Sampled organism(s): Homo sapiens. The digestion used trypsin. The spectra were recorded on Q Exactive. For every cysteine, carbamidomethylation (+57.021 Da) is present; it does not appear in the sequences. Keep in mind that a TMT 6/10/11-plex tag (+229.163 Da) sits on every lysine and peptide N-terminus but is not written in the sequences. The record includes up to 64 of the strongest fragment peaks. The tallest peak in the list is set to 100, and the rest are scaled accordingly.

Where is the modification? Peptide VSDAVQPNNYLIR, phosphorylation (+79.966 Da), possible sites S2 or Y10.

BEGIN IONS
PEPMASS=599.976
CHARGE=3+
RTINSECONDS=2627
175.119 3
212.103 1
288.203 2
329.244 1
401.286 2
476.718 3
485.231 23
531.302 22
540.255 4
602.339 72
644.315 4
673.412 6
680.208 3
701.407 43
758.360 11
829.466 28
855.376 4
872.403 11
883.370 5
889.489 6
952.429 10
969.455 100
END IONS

The evidence from b4 at 602.339, b5 at 701.407 and y7 at 969.455 fits Y10 and not S2. The site is Y10, and the peptide is written VSDAVQPNNY(ph)LIR.

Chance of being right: 0.99
Ions assigned:
y1	175.12
internal PN	212.10
y2	288.20
b1	329.24
y3	401.29
y7-NH3²⁺	476.72
y7²⁺	485.23
b3	531.30
b4	602.34
y4	644.32
a5	673.41
b5	701.41
y5	758.36
b6	829.47
y6-NH3	855.38
y6	872.40
y7-NH3	952.43
y7	969.46